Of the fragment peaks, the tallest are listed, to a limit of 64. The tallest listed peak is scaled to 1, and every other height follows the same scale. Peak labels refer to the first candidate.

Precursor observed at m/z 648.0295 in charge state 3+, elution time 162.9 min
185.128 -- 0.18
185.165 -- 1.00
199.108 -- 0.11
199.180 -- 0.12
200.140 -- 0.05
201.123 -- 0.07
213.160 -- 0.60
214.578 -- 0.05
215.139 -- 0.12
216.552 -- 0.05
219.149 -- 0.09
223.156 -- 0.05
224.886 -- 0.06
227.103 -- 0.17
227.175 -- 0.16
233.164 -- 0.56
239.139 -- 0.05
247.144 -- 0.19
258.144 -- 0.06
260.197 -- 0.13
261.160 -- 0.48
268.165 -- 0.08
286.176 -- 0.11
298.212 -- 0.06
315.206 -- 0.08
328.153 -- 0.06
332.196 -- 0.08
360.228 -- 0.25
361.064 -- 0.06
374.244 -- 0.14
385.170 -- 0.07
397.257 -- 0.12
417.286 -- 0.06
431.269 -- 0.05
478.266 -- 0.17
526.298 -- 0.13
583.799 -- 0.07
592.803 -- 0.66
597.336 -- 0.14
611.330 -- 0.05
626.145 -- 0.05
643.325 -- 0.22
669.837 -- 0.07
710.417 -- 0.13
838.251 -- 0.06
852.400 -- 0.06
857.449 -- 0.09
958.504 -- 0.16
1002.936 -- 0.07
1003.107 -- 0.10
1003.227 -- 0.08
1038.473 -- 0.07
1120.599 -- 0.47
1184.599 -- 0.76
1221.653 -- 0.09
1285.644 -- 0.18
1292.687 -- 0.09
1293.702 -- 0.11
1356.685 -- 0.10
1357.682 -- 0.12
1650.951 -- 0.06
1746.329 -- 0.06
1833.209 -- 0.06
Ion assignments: 260.197: y2+ +LK | 397.257: y3+ +H | 526.298: y4+ +E | 597.336: y5+ +A | 710.417: y6+ +L | 857.449: y7+ +M(ox) | 958.504: y8+ +T | 1184.599: y10+ +PE | 592.803: y10++ | 1285.644: y11+ +T | 643.325: y11++ | 1356.685: y12+ +A | 213.160: b2+ +IV | 360.228: b3+ +F | 1120.599: y10-CH4SO+ | 583.799: y10-H2O++ | 1221.653: y11-CH4SO+ | 611.330: y11-CH4SO++ | 1292.687: y12-CH4SO+ | 669.837: y12-H2O++ | 185.165: a2+ | 185.128: internal LA | 199.108: internal TP | 199.180: internal LL-CO | 219.149: internal VF-CO | 227.103: internal PE | 227.175: internal LL | 233.164: internal FL-CO | 247.144: internal VF | 261.160: internal FL | 268.165: internal LAT-H2O | 286.176: internal LAT | 298.212: internal LLA | 328.153: internal TPE | 374.244: internal FLL | 1357.682: y12+ 13C
Likeliest peptide: IVFLLATPETM(ox)LAEHLK
Match probability: 99%
Modifications: oxidation on M11; Calculated mass: 1941.0645 Da; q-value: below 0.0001; Observed mass: 1941.067 Da; Stretches of unproven order: I1-V2, P8-E9, L16-K17

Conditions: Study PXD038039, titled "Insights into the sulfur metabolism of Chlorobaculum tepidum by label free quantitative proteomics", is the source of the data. Organism: Chlorobaculum tepidum TLS. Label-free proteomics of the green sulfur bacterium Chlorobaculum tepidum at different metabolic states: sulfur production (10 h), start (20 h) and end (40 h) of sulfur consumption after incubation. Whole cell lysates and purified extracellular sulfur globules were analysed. Lysis in S-TRAP buffer, TCEP/IAA, S-TRAP digestion, C18 desalting; nanoLC (C18, 45 min gradient for globules, 180 min for cells) on Orbitrap Fusion Lumos, DDA, HCD. Conditions of this sample: material: whole cell lysate; time: 40 hours post incubation. Protease: trypsin. The technique used to fragment the peptides was HCD.